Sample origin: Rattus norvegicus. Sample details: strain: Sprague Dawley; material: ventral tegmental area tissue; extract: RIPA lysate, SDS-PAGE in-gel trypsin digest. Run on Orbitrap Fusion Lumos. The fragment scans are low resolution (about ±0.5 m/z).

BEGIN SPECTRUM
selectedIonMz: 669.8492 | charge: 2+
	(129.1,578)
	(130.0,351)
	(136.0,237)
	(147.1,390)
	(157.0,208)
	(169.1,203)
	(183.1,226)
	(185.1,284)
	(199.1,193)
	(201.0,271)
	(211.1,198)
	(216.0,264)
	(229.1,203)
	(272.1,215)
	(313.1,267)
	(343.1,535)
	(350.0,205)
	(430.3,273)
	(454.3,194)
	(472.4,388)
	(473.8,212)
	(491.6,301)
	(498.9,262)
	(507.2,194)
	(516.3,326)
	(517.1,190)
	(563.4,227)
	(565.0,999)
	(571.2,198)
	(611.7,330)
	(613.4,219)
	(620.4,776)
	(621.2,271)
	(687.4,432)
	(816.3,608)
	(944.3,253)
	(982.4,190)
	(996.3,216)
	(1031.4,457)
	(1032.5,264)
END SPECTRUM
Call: [-18.0106]-EVPSKEEQSPVK
Conf.: 0.99
Other possibilities: none found
Modifications: dehydration on the N-terminus
Formula: C58H95N15O21
Theoretical neutral mass: 1337.6827 Da
Error: +0.9 ppm
Share of listed intensity explained: 49%
Species: Rattus norvegicus
Measured neutral mass: 1337.684 Da
Order taken from the database: E1-V2, E7-Q8, P10-V11
Peak identities: y10++ 565.0 | y7 816.3 | y1-H2O 129.1 | y3 343.1 | y9 1031.4 | y6 687.4 | y1 147.1 | y9++ 516.3 | y4 430.3 | y9 iso1 1032.5 | b9++ 498.9 | y8 944.3 | a2 183.1 | b9 996.3 | y2-NH3 229.1 | b2 211.1